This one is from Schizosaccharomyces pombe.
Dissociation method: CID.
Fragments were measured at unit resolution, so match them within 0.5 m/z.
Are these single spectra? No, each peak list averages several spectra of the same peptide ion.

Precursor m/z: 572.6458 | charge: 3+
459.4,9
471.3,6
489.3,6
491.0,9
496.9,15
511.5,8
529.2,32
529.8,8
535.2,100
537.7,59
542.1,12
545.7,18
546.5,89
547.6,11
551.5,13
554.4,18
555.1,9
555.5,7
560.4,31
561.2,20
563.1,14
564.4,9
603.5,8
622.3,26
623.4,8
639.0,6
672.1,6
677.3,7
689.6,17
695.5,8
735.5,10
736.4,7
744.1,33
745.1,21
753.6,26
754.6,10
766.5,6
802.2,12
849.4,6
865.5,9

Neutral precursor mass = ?
Taking the proton mass 1.00728 off the m/z and then multiplying by 3 gives 1714.916 Da.

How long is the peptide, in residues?
15 residues.

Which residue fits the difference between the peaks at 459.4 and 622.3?
The gap amounts to 162.9; the matching residue is tyrosine (Y) at residue mass 163.1.

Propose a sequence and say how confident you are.
LPQTALATANIYFHR [almost certain, 99%]

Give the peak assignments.
459.4 y3+
511.5 y8++ or b5+
535.2 y14+++
603.5 y10++
622.3 y4+
623.4 y4+ isotope
639.0 y11++
689.6 y12++
695.5 b7+
735.5 y5+
753.6 y13++
802.2 y14++
849.4 y6+